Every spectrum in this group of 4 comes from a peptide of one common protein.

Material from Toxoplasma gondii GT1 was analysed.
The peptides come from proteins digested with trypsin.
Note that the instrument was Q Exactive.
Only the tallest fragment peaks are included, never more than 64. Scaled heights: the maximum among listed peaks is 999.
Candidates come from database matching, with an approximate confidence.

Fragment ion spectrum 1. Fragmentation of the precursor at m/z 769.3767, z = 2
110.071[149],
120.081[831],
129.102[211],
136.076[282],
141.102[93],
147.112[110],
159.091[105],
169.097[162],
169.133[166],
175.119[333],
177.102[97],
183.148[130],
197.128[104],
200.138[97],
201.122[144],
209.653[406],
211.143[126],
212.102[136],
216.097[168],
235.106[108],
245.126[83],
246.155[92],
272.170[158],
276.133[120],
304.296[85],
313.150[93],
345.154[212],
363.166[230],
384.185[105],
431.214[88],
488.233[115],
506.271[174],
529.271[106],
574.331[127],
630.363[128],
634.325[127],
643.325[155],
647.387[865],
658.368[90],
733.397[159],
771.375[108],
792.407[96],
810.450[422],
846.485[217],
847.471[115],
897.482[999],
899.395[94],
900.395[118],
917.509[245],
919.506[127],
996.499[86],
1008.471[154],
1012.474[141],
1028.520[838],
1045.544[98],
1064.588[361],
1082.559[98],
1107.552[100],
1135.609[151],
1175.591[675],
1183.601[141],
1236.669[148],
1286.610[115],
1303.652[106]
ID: FSQFMSYPIYVR (confident)
Labelled peaks: 175.119 [y1+] | 647.387 [y5+] | 810.450 [y6+] | 897.482 [y7+] | 1028.520 [y8+] | 1175.591 [y9+] | 1303.652 [y10+] | 235.106 [b2+] | 363.166 [b3+] | 630.363 [y5-NH3+] | 1286.610 [y10-NH3+] | 643.325 [y10-H2O++] | 345.154 [b3-H2O+] | 183.148 [internal PI-CO] | 211.143 [internal PI] | 216.097 [internal SQ] | 276.133 [internal QF] | 120.081 [F immonium] | 136.076 [Y immonium]

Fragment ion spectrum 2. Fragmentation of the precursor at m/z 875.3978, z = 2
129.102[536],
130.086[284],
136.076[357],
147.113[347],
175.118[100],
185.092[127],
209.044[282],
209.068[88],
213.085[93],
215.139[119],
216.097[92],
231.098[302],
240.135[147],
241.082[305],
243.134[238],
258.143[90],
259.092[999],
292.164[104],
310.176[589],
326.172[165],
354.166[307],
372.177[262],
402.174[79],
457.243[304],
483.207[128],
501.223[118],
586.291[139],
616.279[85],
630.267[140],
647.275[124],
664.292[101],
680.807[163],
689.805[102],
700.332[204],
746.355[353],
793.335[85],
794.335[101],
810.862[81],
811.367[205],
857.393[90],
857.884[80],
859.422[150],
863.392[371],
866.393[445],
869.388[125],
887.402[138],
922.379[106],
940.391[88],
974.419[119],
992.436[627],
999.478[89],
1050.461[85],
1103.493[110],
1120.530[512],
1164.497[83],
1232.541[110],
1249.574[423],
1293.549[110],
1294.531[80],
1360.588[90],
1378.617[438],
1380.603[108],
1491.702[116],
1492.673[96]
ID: EEIEEKEYNEFYK (confident)
Labelled peaks: 147.113 [y1+] | 310.176 [y2+] | 457.243 [y3+] | 586.291 [y4+] | 700.332 [y5+] | 863.392 [y6+] | 992.436 [y7+] | 1120.530 [y8+] | 1249.574 [y9+] | 1378.617 [y10+] | 689.805 [y10++] | 1491.702 [y11+] | 746.355 [y11++] | 259.092 [b2+] | 372.177 [b3+] | 501.223 [b4+] | 630.267 [b5+] | 887.402 [b7+] | 1050.461 [b8+] | 1164.497 [b9+] | 1293.549 [b10+] | 647.275 [b10++] | 129.102 [y1-H2O+] | 130.086 [y1-NH3+] | 292.164 [y2-H2O+] | 974.419 [y7-H2O+] | 1103.493 [y8-NH3+] | 1232.541 [y9-NH3+] | 616.279 [y9-H2O++] | 680.807 [y10-H2O++] | 241.082 [b2-H2O+] | 354.166 [b3-H2O+] | 483.207 [b4-H2O+] | 869.388 [b7-H2O+] | 793.335 [b12-H2O++] | 231.098 [a2+] | 866.393 [p-H2O++] | 215.139 [internal EI-CO] | 240.135 [internal EK-H2O] | 243.134 [internal EI] | 258.143 [internal EK] | 136.076 [Y immonium]

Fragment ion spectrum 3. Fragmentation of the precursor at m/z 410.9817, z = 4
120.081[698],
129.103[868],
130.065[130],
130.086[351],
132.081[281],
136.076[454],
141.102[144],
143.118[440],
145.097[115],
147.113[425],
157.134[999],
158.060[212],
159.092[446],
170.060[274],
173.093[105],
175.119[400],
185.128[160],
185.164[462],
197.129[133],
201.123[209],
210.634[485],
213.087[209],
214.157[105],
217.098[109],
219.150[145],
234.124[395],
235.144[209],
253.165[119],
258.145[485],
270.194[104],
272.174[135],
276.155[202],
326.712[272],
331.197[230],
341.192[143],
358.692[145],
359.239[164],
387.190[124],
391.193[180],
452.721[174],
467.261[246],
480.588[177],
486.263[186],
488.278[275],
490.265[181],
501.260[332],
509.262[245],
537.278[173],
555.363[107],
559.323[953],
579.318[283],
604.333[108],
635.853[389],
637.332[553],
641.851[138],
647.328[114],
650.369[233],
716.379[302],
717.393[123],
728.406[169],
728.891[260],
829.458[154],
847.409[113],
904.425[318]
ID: AIWLRPKEEIEEK (confident)
Labelled peaks: 147.113 [y1+] | 276.155 [y2+] | 647.328 [y5+] | 501.260 [y8++] | 579.318 [y9++] | 635.853 [y10++] | 728.891 [y11++] | 486.263 [y11+++] | 185.128 [b2+] | 129.103 [y1-H2O+] | 130.086 [y1-NH3+] | 258.145 [y2-H2O+] | 387.190 [y3-H2O+] | 157.134 [a2+] | 159.092 [W immonium]

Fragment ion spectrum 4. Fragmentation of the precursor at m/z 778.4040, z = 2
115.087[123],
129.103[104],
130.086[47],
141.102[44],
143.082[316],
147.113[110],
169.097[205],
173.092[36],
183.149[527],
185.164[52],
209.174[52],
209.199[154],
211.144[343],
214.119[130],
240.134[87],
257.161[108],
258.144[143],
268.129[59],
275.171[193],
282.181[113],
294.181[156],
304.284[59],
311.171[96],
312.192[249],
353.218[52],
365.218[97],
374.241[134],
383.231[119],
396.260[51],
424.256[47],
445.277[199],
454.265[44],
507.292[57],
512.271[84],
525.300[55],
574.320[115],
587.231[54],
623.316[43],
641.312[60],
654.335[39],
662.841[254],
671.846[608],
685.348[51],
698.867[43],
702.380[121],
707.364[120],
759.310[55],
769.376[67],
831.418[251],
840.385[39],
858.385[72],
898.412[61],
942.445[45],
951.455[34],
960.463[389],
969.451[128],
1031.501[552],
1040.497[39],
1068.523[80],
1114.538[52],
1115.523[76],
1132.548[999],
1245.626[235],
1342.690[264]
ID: AAAPLTAEEQEAVQK (confident)
Labelled peaks: 147.113 [y1+] | 275.171 [y2+] | 374.241 [y3+] | 445.277 [y4+] | 574.320 [y5+] | 702.380 [y6+] | 831.418 [y7+] | 960.463 [y8+] | 1031.501 [y9+] | 1132.548 [y10+] | 1245.626 [y11+] | 623.316 [y11++] | 1342.690 [y12+] | 671.846 [y12++] | 707.364 [y13++] | 143.082 [b2+] | 214.119 [b3+] | 311.171 [b4+] | 424.256 [b5+] | 525.300 [b6+] | 129.103 [y1-H2O+] | 130.086 [y1-NH3+] | 257.161 [y2-H2O+] | 258.144 [y2-NH3+] | 685.348 [y6-NH3+] | 942.445 [y8-H2O+] | 1114.538 [y10-H2O+] | 1115.523 [y10-NH3+] | 662.841 [y12-H2O++] | 507.292 [b6-H2O+] | 115.087 [a2+] | 396.260 [a5+] | 141.102 [internal AP-CO] | 169.097 [internal AP] | 173.092 [internal TA] | 183.149 [internal PL-CO] | 211.144 [internal PL] | 240.134 [internal AAP] | 282.181 [internal APL] | 294.181 [internal PLT-H2O] | 312.192 [internal PLT] | 353.218 [internal AAPL] | 383.231 [internal APLT] | 512.271 [internal PLTAE] | 641.312 [internal PLTAEE]

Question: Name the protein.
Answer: Putative heat shock protein 90 (TGGT1_244560, S7VTT7).

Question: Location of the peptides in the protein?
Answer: AAAPLTAEEQEAVQK (69-83), FSQFMSYPIYVR (279-290), AIWLRPKEEIEEK (364-376), EEIEEKEYNEFYK (371-383).

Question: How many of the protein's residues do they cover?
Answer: 47 of 853 residues; coverage 6%.